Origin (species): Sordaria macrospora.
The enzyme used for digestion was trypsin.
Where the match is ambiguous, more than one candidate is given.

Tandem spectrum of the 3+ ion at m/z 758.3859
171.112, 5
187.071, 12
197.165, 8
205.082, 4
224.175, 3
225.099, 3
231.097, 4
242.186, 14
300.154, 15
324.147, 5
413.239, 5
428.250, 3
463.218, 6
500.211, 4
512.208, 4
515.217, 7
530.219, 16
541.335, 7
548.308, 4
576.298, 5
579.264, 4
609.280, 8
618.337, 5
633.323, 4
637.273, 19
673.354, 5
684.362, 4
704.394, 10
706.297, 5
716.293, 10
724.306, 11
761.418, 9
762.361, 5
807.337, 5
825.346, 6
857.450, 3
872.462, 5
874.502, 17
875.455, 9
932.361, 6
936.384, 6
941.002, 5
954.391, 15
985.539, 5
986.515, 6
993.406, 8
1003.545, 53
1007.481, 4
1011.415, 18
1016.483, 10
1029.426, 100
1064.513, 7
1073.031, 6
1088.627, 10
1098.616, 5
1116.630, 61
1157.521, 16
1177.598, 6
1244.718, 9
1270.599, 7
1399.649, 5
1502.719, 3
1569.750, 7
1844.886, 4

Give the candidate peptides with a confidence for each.
KLGELYGLELKPSEWHSTEG, 99%

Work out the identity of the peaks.
y_2 = 205.082, y_5 = 530.219, y_6 = 716.293, y_9 = 1029.426, y_9++ = 515.217, y_10 = 1157.521, y_10++ = 579.264, y_11 = 1270.599, y_12 = 1399.649, y_14 = 1569.750, y_18++ = 1016.483, y_19++ = 1073.031, b_2 = 242.186, b_4 = 428.250, b_5 = 541.335, b_6 = 704.394, b_7 = 761.418, b_8 = 874.502, b_9 = 1003.545, b_10 = 1116.630, b_11 = 1244.718, b_15++ = 872.462, b_16++ = 941.002, y_2-H2O = 187.071, y_5-H2O = 512.208, y_9-H2O = 1011.415, y_18-H2O++ = 1007.481, y_19-NH3++ = 1064.513, b_2-H2O = 224.175, b_9-H2O = 985.539, b_9-NH3 = 986.515, b_10-H2O = 1098.616, a_10 = 1088.627, internal-LG = 171.112, internal-HS = 225.099, internal-TE = 231.097, internal-LGE = 300.154, internal-WH = 324.147, internal-LGEL = 413.239, internal-GELY = 463.218, internal-PSEW = 500.211, internal-PSEWH = 637.273, internal-PSEWHS = 724.306